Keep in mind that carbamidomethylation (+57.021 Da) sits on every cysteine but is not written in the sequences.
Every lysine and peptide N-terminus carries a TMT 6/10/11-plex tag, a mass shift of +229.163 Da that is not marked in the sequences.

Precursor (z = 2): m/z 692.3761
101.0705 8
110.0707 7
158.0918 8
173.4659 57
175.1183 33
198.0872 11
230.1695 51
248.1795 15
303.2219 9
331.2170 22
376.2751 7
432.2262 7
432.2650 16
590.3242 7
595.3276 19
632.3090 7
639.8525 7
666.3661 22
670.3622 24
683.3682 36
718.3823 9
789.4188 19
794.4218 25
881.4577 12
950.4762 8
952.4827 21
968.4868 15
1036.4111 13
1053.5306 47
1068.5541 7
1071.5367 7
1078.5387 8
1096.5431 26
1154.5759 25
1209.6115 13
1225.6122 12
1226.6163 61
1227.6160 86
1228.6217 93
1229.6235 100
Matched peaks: y1 +R (175.12), y5 (590.32), y6 +Q (718.38), y7 +A (789.42), y8 +Y (952.48), y9 +T (1053.53), b1 +T (331.22), b2 +T (432.27), b3 +Y (595.33), b4 +A (666.37), b5 +Q (794.42), b6 +S (881.46), b7 +S (968.49), b8 +Q (1096.54), y1-NH3 (158.09), b7-H2O (950.48), b8-H2O (1078.54), a1 (303.22), a8 (1068.55), precursor-H2O^2+ (683.37), Q immonium (101.07), intact tag (230.17)
Rank 1: TTYAQSSQIR
Conf.: 0.99
Other contenders: none
Molecular formula: C56[13C]4H99N16[15N]O20; Theoretical neutral mass: 1382.7357 Da; Mass error: +1.4 ppm; Protein match: Small ribosomal subunit protein eS1 (RPS1, G0S7T8); Protein's organism: Chaetomium thermophilum; Observed mass: 1382.738 Da; Residues whose order the peaks leave open: none

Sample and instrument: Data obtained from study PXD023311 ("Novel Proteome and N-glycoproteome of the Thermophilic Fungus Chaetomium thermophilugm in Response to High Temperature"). The sample was taken from Thermochaetoides thermophila. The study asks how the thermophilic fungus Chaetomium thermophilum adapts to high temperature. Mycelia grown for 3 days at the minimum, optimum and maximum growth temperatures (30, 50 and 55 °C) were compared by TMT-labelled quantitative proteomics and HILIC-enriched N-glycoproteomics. Recorded for this sample: strain: CGMCC 3.17990; material: mycelium; medium: CCM medium; time: 3 days growth; temperature: 30, 50 and 55 °C mixed in one TMT set; fraction: 13. Proteins were proteolysed with trypsin. The instrument was Q Exactive Plus, and the fragmentation method was HCD.